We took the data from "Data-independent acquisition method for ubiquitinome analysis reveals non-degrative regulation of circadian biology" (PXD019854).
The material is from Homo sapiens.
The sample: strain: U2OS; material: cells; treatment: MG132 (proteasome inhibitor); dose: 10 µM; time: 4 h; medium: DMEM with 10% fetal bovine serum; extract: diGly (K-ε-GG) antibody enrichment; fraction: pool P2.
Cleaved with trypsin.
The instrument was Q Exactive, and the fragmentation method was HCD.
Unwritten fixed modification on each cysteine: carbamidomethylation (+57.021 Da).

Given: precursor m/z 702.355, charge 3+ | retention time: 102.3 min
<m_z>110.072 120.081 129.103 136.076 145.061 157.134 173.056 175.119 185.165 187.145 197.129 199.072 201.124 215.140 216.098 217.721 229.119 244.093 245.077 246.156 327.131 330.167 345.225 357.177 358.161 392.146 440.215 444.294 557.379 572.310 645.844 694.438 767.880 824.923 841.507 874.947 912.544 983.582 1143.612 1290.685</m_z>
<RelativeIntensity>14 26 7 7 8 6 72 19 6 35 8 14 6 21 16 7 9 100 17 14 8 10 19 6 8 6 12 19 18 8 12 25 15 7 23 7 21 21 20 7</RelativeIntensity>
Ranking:
1. DGALTLDEFCAAFHLVVAR - very strong, 99%
Modified residues: only the fixed ones; Elemental formula: C94H145N25O28S; Calculated mass: 2104.0412 Da; Intensity explained: 91%; Bonds covered: 15 of 18; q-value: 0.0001; Observed mass: 2104.043 Da
Fragment assignments: 175.12 -> y1, 246.16 -> y2, 345.23 -> y3, 444.29 -> y4, 557.38 -> y5, 694.44 -> y6, 841.51 -> y7, 912.54 -> y8, 983.58 -> y9, 1143.61 -> y10, 572.31 -> y10++, 1290.69 -> y11, 645.84 -> y11++, 767.88 -> y13++, 874.95 -> y15++, 173.06 -> b2, 244.09 -> b3, 357.18 -> b4, 440.22 -> b5-H2O, 145.06 -> a2, 216.10 -> a3, 187.15 -> int LT-CO, 197.13 -> int LT-H2O, 201.12 -> int LD-CO, 215.14 -> int LT, 229.12 -> int LD, 245.08 -> int DE, 330.17 -> int TLD, 358.16 -> int LDE, 392.15 -> int DEF, 110.07 -> H immonium, 120.08 -> F immonium